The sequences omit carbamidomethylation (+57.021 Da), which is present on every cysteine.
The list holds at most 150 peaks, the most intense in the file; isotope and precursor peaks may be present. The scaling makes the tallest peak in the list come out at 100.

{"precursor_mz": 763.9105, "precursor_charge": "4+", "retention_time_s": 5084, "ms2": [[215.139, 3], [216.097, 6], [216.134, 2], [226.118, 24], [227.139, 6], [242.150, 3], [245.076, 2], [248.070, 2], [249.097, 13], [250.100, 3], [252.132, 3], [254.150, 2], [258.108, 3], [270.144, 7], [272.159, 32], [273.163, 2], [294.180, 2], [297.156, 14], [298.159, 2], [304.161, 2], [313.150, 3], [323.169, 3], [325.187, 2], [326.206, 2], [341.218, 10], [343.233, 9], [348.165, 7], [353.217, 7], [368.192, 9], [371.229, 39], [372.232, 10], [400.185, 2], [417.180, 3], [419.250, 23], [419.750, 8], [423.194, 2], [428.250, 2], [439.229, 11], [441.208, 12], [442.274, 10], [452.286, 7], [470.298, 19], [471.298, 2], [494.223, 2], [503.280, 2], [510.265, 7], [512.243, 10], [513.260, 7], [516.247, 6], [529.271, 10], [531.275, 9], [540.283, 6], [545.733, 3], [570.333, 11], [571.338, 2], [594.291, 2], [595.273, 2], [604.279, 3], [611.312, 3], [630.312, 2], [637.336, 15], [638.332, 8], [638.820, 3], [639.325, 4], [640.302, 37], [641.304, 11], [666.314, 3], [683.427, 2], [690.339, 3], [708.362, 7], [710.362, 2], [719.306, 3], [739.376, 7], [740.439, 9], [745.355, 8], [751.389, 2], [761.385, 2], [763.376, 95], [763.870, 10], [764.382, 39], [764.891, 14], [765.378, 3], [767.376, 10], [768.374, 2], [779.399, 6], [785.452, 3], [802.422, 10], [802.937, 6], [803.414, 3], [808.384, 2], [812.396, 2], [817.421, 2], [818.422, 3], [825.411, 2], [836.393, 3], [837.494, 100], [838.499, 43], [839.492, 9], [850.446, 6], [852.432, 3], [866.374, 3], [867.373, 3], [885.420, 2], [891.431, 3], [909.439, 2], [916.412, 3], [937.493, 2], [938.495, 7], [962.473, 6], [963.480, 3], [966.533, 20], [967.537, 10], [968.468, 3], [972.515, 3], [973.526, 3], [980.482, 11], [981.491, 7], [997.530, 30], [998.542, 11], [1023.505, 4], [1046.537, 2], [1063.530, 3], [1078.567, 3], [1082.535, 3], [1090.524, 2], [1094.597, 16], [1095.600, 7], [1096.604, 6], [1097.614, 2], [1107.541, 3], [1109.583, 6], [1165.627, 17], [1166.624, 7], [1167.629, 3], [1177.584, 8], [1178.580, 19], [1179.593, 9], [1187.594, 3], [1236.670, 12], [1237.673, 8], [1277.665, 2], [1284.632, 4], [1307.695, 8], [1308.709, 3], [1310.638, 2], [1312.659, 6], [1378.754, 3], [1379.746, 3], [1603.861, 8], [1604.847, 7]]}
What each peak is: 216.097 int QS, 226.118 int PQ, 242.150 int IQ, 252.132 int PAT-H2O, 254.150 b3-H2O, 258.108 int QE, 270.144 int PAT, 272.159 b3, 273.163 b3 iso1, 297.156 int AQP, 298.159 int AQP iso1, 313.150 int PQS, 325.187 int VPQ, 343.233 a4, 353.217 b4-H2O, 368.192 int AQPA, 371.229 b4, 372.232 b4 iso1, 400.185 int AAQE, 419.250 y8(2+), 419.750 y8(2+) iso1, 439.229 int PQAAA, 441.208 int PQSQ, 442.274 y4, 452.286 b5-H2O, 470.298 b5, 471.298 b5 iso1, 510.265 int PQAAAA, 512.243 int PQSQA, 570.333 y5, 571.338 y5 iso1, 640.302 int PQSQAQ, 641.304 int PQSQAQ iso1, 683.427 y6, 740.439 y7, 802.422 y16(2+), 837.494 y8, 838.499 y8 iso1, 966.533 y9, 967.537 y9 iso1, 972.515 y20(2+), 1063.530 y22-NH3(2+), 1094.597 y10, 1095.600 y10 iso1, 1096.604 y10 iso2, 1097.614 y10 iso3, 1109.583 b11, 1165.627 y11, 1166.624 y11 iso1, 1167.629 y11 iso2, 1236.670 y12, 1237.673 y12 iso1, 1277.665 b13, 1307.695 y13, 1308.709 y13 iso1, 1378.754 b14, 1379.746 b14 iso1, 1603.861 y16
Proposed sequence: TAVVVPQSQAQPATAPQAAAAQEPGIQAPVR (confidence 99%)
Modifications: none | Cleavages seen: 17 of 30 | Protein: AP2 associated kinase 1 (Aak1, A0A571BDM4) | Protein positions: 30-60 | Organism: Mus musculus | Neutral mass: 3051.613 Da | Residues the ladder does not order: T1-V3, P6-Q11, P12-A13, P16-A18, A28-R31

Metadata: Taxon: Mus musculus. Recorded for this sample: material: whole brain; genotype: wild type (Grb2 fl/fl control). The digest was prepared with trypsin. MS/MS on Q Exactive Plus, fragmentation by HCD.